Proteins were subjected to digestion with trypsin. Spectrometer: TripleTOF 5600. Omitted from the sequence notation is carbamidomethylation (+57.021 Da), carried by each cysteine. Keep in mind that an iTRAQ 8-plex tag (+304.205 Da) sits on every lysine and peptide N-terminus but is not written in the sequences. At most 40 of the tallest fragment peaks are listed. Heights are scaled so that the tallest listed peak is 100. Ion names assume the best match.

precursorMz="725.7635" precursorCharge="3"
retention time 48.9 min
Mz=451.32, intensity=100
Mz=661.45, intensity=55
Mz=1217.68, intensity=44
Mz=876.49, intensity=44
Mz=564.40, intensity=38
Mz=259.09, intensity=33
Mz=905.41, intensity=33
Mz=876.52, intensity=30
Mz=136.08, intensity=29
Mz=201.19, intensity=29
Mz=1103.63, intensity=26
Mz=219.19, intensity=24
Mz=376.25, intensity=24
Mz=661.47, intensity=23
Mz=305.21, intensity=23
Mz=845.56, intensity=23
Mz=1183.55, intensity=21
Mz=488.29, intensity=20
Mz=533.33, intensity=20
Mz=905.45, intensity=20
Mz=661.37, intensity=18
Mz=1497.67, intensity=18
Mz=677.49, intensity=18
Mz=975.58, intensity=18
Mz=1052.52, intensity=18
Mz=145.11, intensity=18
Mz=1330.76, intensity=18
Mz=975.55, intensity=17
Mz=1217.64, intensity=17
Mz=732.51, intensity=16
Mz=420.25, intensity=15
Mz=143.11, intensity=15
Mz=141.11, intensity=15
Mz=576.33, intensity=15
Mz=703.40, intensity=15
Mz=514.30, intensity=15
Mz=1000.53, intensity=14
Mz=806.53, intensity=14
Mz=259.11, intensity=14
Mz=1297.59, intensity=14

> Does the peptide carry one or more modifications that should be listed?
No, none.

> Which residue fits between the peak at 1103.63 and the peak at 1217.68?
Here the gap is 114.05, a match for asparagine (N) with its residue mass of 114.04.

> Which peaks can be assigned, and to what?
{"y1 +K": 451.32, "y2 +L": 564.40, "y3 +P": 661.45, "y4 +A": 732.51, "y5 +I": 845.56, "b5": 876.49, "b6 +V": 975.58, "b7 +Q": 1103.63, "b8 +N": 1217.68, "b9 +I": 1330.76, "tag ion": 305.21}

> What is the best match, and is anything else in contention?
ELTLDVQNIIAPLK
Posterior probability: 99%
Other possibilities: nothing close

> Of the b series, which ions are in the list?
b5, b6, b7, b8 and b9.